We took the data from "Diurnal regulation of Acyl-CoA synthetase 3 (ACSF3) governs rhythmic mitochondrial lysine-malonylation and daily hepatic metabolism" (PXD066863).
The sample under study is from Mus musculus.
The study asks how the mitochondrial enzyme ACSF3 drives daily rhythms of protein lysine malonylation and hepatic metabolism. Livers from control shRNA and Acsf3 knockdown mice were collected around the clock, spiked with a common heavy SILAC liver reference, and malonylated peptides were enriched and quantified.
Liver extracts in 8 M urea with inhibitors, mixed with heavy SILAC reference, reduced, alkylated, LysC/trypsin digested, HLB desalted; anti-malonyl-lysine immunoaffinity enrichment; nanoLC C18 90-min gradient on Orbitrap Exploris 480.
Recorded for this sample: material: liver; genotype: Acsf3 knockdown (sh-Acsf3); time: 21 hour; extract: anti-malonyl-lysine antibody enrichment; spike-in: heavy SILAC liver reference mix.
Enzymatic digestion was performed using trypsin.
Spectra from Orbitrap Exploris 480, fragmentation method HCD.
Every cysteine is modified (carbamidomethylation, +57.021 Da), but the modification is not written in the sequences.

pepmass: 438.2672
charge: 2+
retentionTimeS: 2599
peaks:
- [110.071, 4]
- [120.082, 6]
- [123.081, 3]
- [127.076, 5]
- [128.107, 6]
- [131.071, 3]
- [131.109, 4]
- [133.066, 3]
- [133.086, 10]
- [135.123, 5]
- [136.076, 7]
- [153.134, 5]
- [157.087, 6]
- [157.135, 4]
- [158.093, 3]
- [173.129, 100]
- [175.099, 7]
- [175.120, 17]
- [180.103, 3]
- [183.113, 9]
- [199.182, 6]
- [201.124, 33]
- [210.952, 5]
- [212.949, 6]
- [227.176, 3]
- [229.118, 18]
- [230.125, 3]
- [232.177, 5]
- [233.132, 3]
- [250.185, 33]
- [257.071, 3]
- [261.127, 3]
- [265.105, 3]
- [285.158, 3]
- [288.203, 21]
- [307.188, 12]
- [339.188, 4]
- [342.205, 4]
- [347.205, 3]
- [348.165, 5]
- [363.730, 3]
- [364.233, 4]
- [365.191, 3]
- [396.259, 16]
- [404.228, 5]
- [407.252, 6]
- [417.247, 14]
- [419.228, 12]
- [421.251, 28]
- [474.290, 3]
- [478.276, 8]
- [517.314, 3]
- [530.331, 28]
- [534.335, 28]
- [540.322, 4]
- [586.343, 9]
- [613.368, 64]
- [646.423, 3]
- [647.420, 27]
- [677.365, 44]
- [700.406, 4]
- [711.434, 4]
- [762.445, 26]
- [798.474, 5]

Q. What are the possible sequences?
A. LDLLGNPK[+6.0201]
Confidence: near certain, 99%

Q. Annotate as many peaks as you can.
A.
- y1+, 153.134
- y2+, 250.185
- y3+, 364.233
- y4+, 421.251
- y5+, 534.335
- y6+, 647.420
- y7+, 762.445
- b2+, 229.118
- b3+, 342.205
- y1-H2O+, 135.123
- y2-H2O+, 232.177
- y3-NH3+, 347.205
- y4-NH3+, 404.228
- y5-NH3+, 517.314
- a2+, 201.124
- int LGN, 285.158

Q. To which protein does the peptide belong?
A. Carboxylesterase 1D (Ces1d, Q8VCT4), residues 305 to 312.